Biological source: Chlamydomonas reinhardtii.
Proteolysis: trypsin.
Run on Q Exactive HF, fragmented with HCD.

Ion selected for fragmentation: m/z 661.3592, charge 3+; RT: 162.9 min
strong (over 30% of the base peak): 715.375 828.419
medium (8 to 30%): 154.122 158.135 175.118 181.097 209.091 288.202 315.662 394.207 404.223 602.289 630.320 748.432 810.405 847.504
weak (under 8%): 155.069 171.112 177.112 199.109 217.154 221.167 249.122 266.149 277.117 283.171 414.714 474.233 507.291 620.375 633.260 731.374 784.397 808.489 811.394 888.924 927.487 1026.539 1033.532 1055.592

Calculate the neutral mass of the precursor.
Evaluating 3 × (m/z − 1.00728) gives 1981.056 Da.

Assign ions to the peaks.
175.118 y1; 404.223 y4; 630.320 y6; 315.662 y6²⁺; 731.374 y7; 828.419 y8; 414.714 y8²⁺; 927.487 y9; 209.091 b2; 474.233 b5; 602.289 b6; 715.375 b7; 1055.592 b10; 810.405 y8-H2O; 811.394 y8-NH3; 181.097 a2; 266.149 PPA internal; 394.207 PPAQ internal; 507.291 PPAQL internal; 620.375 PPAQLL internal

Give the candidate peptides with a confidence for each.
1. [Gln->pyro-Glu]-QPPPAQLLQVVPTPEGATR, 99%

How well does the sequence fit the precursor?
From the calculated m/z, 661.3617, an error of -3.8 ppm follows.

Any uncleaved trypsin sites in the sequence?
It has none.

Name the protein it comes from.
type II protein arginine methyltransferase (CHLRE_13g584700v5, A0A2K3D0M3), residues 171 to 189.